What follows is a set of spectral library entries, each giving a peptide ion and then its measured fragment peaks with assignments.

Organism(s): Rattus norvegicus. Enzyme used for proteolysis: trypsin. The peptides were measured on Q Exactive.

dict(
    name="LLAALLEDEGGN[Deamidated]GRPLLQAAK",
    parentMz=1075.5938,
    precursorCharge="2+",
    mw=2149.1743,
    ms2=[(120.080,114),(129.103,189,"y1-H2O+"),(136.075,108),(147.113,172,"y1+"),(175.119,198),(185.129,131,"internal-LA"),(199.180,348,"a2+"),(218.149,120,"y2+"),(227.175,606,"b2+"),(230.114,146),(256.164,473,"internal-LAA"),(289.185,203,"y3+"),(298.214,694,"b3+"),(341.256,299,"a4+"),(369.249,1000,"b4+"),(417.248,109,"y4+"),(437.312,144),(454.335,242,"a5+"),(482.328,504,"b5+"),(611.371,133),(740.461,162,"y7+"),(953.584,757,"y9+"),(955.528,211),(956.518,208),(1069.611,113),(1182.655,242,"y12+"),(1311.687,208,"y13+"),(1312.719,136),(1410.695,106,"b14+"),(1426.723,249,"y14+"),(1427.746,203),(1555.773,307,"y15+"),(1556.764,331,"y15+ isotope"),(1557.809,107),(1611.875,129),(1668.874,269,"y16+"),(1669.851,224),(1782.946,102)]
)
Reliability: near certain, 99%